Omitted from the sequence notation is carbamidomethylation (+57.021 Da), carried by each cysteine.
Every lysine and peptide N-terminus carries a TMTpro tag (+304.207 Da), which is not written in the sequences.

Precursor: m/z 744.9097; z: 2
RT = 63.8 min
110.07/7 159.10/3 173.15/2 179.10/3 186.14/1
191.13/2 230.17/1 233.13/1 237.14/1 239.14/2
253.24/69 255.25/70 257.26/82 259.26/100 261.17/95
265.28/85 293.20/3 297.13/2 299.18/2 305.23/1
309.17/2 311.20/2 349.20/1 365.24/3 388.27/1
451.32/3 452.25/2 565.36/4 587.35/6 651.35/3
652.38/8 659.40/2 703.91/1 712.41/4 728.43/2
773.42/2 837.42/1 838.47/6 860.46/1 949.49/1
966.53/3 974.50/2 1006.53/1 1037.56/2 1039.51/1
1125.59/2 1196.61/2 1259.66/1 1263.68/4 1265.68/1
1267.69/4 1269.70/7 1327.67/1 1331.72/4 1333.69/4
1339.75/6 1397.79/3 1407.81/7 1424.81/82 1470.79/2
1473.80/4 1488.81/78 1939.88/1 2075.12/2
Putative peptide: M(ox)AQWSNK
Match confidence: probable, 90%
Molecular formula: C53[13C]14H107N13[15N]4O18S
Monoisotopic mass: 1487.8052 Da
Mass error: -0.2 ppm
Share of listed intensity explained: 14%
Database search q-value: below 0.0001
Measured neutral mass: 1487.805 Da
Order not shown by the fragments: none
Peaks accounted for: y1 = 451.32 | y2 = 565.36 | y4 = 838.47 | y5 = 966.53 | y6 = 1037.56 | b1 = 452.25 | b3 = 651.35 | b4 = 837.42 | b3-CH4SO = 587.35 | b4-CH4SO = 773.42 | b5-CH4SO = 860.46 | b6-CH4SO = 974.50 | precursor = 1488.81

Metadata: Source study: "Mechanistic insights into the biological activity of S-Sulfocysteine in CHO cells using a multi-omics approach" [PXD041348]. Species of origin: Cricetulus griseus. The sample: run type: fraction series; strain: CHO-K1 GS; material: cells; extract: tryptic peptides, high pH reversed-phase fraction; fraction: fraction 4. Proteolysis was carried out with trypsin. The peptides were measured on timsTOF Pro.